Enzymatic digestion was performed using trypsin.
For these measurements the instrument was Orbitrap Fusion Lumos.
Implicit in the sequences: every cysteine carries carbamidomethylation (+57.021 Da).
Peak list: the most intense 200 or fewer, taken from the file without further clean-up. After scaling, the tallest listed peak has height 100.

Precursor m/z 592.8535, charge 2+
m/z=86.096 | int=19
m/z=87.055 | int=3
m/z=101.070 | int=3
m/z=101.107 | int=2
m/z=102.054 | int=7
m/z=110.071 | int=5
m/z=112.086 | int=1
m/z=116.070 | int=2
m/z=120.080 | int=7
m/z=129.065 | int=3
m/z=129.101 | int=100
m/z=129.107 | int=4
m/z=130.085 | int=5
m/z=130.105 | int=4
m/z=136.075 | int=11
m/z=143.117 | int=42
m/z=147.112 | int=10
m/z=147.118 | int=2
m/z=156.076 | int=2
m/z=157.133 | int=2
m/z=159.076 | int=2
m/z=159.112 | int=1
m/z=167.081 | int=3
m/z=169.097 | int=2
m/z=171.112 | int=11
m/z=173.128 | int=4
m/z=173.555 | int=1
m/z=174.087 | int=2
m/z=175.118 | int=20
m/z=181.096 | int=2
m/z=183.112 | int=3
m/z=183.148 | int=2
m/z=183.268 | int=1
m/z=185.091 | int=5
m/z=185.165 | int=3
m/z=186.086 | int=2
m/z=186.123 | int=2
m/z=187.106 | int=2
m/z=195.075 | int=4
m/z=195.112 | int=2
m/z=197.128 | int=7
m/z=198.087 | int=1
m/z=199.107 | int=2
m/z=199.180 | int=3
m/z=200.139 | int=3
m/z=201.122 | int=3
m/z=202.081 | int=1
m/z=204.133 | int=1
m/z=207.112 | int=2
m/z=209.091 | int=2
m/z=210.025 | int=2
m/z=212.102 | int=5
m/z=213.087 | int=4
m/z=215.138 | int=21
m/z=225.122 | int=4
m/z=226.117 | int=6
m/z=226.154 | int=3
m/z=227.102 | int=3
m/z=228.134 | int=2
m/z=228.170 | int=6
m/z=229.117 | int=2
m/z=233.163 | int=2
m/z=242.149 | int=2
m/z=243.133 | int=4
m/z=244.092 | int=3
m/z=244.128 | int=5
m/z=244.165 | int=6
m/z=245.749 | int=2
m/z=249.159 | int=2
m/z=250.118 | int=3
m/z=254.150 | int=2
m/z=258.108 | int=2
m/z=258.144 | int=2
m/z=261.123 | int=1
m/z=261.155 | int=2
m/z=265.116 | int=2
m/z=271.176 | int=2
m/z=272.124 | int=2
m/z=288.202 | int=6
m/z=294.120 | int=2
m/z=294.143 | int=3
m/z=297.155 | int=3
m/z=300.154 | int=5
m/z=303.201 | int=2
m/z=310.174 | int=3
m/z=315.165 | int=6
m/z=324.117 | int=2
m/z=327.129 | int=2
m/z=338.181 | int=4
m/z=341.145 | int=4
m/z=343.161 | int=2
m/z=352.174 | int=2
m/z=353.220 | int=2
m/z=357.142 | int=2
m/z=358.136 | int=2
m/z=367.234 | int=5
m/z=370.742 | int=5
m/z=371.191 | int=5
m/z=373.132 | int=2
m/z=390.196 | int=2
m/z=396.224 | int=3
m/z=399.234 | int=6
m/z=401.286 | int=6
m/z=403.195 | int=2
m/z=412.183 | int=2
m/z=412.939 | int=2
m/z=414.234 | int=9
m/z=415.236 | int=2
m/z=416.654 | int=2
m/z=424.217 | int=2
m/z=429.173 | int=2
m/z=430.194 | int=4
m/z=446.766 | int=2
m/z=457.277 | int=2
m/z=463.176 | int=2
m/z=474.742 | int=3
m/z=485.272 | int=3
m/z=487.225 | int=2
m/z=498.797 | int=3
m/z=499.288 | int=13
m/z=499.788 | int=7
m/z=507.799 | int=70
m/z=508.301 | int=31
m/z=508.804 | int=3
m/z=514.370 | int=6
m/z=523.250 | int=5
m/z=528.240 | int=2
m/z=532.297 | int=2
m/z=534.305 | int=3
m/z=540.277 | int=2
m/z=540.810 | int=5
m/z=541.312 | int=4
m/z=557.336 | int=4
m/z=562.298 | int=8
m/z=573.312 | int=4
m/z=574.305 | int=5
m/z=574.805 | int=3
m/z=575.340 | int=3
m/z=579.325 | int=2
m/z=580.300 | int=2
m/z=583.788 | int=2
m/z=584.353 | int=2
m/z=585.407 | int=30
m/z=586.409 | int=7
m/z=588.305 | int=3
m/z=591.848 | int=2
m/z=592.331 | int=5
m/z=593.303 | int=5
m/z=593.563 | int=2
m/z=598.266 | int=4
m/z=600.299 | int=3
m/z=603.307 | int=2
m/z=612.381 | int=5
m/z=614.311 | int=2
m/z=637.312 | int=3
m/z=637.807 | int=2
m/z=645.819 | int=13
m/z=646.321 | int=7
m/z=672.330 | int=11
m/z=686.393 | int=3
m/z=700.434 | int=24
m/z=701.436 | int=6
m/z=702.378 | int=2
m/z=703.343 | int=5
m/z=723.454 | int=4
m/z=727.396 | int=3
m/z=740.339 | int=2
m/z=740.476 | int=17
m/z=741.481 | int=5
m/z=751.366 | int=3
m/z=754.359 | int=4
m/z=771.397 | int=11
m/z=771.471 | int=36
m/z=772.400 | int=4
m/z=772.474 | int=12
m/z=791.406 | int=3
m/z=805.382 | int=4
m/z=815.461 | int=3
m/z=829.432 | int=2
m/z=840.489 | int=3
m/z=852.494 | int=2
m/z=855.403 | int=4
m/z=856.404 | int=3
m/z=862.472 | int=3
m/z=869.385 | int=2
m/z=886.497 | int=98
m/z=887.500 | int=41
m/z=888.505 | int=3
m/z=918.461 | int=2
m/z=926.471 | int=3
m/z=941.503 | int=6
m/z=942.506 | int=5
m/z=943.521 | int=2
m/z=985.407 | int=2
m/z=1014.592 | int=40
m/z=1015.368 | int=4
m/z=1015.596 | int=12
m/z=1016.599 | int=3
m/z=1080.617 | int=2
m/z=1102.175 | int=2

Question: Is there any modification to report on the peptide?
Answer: The answer is no.

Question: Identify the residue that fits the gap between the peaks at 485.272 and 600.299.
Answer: The interval measures 115.027 and matches aspartate (D), residue mass 115.027.

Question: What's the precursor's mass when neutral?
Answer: Multiplying (m/z − 1.00728) by 2 gives a neutral mass of 1183.692 Da.

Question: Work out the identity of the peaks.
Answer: y1 +R 175.118, y2 +I 288.202, y3 +I 401.286, y4 +L 514.370, y5 +A 585.407, y6 +D 700.434, y7 +A 771.471, y8 +D 886.497, y9 +K 1014.592, y9++ 507.799, y10++ +V 557.336, b2 +AV 171.112, b4 +KD 414.234, b5 +A 485.272, b6 +D 600.299, y2-NH3 271.176, y9-H2O++ 498.797, y9-NH3++ 499.288, b4-H2O 396.224, a2 143.117, a5 457.277, internal VK 228.170, internal KD 244.128, internal ADA 258.108, internal DAL 300.154, internal KDA 315.165, internal ADAL 371.191, internal DADA 373.132, internal KDAD 430.194, immonium L/I 86.096, immonium K 101.107, immonium R-NH3 112.086, b4 isotope 415.236, y9-NH3++ isotope 499.788, y9++ isotope 508.301, y9++ 2nd isotope 508.804, y5 isotope 586.409, y6 isotope 701.436, y7 isotope 772.474, y8 isotope 887.500, y8 2nd isotope 888.505, y9 isotope 1015.596, y9 2nd isotope 1016.599

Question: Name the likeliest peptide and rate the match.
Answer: AVKDADALIIR (high)

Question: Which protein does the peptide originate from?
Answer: 3-phosphoglycerate dehydrogenase (CTM58_04520, A0A2M8TU09), residues 45 to 55 (not unique: other genes encoding it, 3).

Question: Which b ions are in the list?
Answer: b2, b4, b5 and b6.